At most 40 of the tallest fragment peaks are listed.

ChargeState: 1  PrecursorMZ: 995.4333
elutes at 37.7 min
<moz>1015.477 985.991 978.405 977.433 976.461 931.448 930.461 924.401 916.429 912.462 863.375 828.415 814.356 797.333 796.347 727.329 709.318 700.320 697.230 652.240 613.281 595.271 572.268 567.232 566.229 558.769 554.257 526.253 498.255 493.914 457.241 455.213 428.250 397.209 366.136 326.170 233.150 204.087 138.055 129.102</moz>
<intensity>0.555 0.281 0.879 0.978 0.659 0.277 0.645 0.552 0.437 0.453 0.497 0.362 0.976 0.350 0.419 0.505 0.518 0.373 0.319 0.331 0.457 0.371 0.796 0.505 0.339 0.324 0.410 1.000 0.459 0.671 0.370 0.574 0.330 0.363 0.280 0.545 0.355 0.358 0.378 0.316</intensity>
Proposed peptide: APLDESNSY (confidence 0.99)
Molecular formula: C42H62N10O18
Monoisotopic mass: 994.4244 Da
Matched intensity: 47%
Backbone bonds with an ion: 6 of 8
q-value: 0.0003
Order not shown by the fragments: P2-D4
Peaks accounted for:
mz,ion
924.401,y8
397.209,b4
526.253,b5
613.281,b6
727.329,b7
814.356,b8
697.230,y6-NH3
595.271,b6-H2O
709.318,b7-H2O
796.347,b8-H2O
797.333,b8-NH3
498.255,a5
977.433,prec-H2O
978.405,prec-NH3
326.170,internal-PLD
455.213,internal-PLDE

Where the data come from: Taxonomy: Homo sapiens. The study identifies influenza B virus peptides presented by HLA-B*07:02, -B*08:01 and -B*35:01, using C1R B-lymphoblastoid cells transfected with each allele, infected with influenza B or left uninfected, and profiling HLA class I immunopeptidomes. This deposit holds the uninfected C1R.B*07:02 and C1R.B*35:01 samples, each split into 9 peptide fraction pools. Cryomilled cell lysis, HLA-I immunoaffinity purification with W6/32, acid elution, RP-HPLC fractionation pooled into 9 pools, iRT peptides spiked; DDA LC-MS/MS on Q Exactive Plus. Sample conditions: strain: C1R.B*35:01; material: B-lymphoblastoid cells; genotype: transfected with HLA-B*35:01; treatment: uninfected; extract: HLA class I peptides immunopurified with W6/32 antibody; fraction: pool 8. The spectra come from peptides that were not subjected to protease digestion.